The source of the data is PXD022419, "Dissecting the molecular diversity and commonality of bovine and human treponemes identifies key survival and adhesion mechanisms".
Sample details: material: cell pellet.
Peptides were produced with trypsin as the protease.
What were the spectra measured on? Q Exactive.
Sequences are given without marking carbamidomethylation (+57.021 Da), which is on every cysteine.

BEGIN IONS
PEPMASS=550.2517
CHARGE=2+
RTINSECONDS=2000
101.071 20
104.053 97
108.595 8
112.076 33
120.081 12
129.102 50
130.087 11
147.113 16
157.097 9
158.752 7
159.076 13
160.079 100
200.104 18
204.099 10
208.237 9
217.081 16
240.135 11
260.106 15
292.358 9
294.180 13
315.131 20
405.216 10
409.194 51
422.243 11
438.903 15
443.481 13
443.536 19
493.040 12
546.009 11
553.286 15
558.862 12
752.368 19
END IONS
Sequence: MTDAQMQFK
Probability: 99%
PTMs: none
Error: +4.6 ppm
Intensity explained: 43%
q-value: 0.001
Precursor neutral mass: 1098.489 Da
Matched peaks:
- 101.071: imm Q
- 104.053: imm M
- 120.081: imm F
- 129.102: y1-H2O
- 130.087: y1-NH3
- 147.113: y1
- 294.180: y2
- 315.131: int DAQ
- 405.216: y3-NH3
- 422.243: y3
- 553.286: y4
- 752.368: y6